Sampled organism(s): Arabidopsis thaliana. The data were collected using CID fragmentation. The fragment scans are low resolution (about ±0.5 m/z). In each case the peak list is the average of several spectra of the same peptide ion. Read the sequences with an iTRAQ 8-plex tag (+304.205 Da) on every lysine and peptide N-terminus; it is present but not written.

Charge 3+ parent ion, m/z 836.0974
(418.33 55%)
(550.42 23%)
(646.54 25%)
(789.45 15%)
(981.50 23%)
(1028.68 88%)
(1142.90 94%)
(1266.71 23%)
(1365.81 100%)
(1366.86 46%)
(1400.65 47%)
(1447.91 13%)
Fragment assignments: {"b11": 1400.65, "b17++": 1028.68}
Plausible peptides:
- GMFGM[Oxidation]TTDPAAVQELEGK 30%
- GM[Oxidation]FGMTTDPAAVQELEGK 30%